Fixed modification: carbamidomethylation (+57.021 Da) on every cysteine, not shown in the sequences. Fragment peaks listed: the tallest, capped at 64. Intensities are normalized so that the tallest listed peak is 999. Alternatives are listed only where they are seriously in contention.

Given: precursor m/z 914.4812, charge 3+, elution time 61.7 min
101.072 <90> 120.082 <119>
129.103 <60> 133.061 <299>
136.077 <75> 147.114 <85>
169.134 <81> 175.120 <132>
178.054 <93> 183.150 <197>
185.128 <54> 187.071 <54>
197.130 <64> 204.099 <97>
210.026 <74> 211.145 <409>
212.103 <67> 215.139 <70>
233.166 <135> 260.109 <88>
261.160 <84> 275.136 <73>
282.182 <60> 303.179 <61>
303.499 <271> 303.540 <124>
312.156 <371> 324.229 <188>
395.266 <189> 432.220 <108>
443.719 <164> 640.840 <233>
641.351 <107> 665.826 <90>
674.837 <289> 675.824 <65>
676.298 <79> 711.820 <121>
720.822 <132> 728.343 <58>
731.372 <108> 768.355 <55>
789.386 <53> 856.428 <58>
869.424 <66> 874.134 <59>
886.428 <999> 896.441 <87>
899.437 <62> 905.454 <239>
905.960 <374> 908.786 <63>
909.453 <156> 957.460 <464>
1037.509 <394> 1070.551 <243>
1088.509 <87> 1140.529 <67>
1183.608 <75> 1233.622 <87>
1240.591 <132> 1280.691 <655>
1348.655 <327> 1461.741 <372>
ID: FLTERFDQPVDIPLIAPIEDEGAR, 0.99
Chemical formula: C124H193N31O39
Precursor mass error: +5.3 ppm
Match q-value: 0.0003
Protein match: Gfo/Idh/MocA family oxidoreductase (KB449_25270, A0ABT6TN53)
Protein positions: 285-308
Measured neutral mass: 2740.422 Da
Order not shown by the fragments: F1-L2, T3-D7, P9-V10, P13-L14, E19-D20, G22-A23
Labelled peaks: [(175.12, "y1"), (303.18, "y3"), (432.22, "y4"), (676.30, "y6"), (789.39, "y7"), (886.43, "y8"), (443.72, "y8++"), (957.46, "y9"), (1070.55, "y10"), (1280.69, "y12"), (640.84, "y12++"), (261.16, "b2"), (909.45, "b7"), (1037.51, "b8"), (1233.62, "b10"), (1348.66, "b11"), (674.84, "b11++"), (1461.74, "b12"), (731.37, "b12++"), (665.83, "b11-H2O++"), (233.17, "a2"), (169.13, "int PV-CO"), (183.15, "int IP-CO"), (185.13, "int IA"), (187.07, "int EG"), (197.13, "int PV"), (211.15, "int IP"), (215.14, "int LT"), (282.18, "int IAP"), (312.16, "int PVD"), (324.23, "int IPL"), (395.27, "int PLIA"), (101.07, "imm Q"), (120.08, "imm F")]

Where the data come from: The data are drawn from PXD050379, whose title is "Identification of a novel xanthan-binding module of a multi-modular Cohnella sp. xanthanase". Taxon: Cohnella sp. Enzyme: trypsin. The spectra come from Q Exactive HF, and fragmentation was by HCD.